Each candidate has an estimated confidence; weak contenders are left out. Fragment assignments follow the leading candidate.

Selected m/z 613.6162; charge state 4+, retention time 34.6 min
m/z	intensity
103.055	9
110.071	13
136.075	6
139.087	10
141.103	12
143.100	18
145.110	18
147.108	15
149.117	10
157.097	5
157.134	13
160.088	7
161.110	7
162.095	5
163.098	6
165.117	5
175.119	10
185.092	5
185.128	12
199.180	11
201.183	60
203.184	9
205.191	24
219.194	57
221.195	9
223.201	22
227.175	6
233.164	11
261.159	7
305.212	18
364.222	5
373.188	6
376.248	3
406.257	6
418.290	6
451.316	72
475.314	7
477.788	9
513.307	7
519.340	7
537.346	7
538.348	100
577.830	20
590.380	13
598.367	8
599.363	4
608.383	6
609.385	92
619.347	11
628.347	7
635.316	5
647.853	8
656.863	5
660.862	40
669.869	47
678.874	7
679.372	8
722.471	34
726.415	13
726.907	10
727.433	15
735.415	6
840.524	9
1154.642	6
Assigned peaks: [(451.316, "y_1 +K(itraq8)"), (538.348, "y_2 +S"), (609.385, "y_3 +A"), (722.471, "y_4 +I"), (406.257, "b_1 +(itraq8)-T"), (519.340, "b_2 +L"), (590.380, "b_3 +A"), (727.433, "b_4 +H"), (364.222, "b_4^2"), (840.524, "b_5 +L"), (477.788, "b_6^2 +N"), (513.307, "b_7^2 +A"), (1154.642, "b_8 +E"), (577.830, "b_8^2"), (628.347, "b_9^2 +T"), (678.874, "b_10^2 +T"), (735.415, "b_11^2 +L"), (619.347, "b_9-H2O^2"), (669.869, "b_10-H2O^2"), (726.415, "b_11-H2O^2"), (726.907, "b_11-NH3^2"), (157.134, "int(LA-CO)"), (185.128, "int(LA)"), (199.180, "int(II-CO)"), (227.175, "int(II)"), (233.164, "int(LF-CO)"), (261.159, "int(LF)"), (110.071, "immonium H"), (305.212, "intact tag"), (679.372, "b_10^2 M+1")]
Match: (itraq8)-TLAHLNAETTLFIIASK(itraq8)
Probability correct: 99%
Modifications: an iTRAQ 8-plex tag on the N-terminus and an iTRAQ 8-plex tag on K17
Molecular formula: C98[13C]14H187N27[15N]2O31
Precursor mass error: -0.1 ppm
Backbone bonds with an ion: 15 of 16
Precursor neutral mass: 2450.436 Da

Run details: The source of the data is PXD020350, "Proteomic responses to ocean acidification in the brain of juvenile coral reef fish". Sampled organism(s): Acanthochromis polyacanthus. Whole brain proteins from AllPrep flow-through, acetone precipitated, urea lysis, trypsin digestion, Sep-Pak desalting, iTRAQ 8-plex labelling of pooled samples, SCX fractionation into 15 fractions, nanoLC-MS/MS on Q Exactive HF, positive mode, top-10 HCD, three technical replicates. Sample conditions: material: whole brain; time: juvenile, 5 weeks old; extract: protein, tryptic peptides, SCX fractionated; mixed channels: control and elevated CO2 (short-term, long-term, inter-generational) for sensitive and tolerant parental phenotypes. Peptides were produced with trypsin as the protease. Acquisition was done on Q Exactive HF.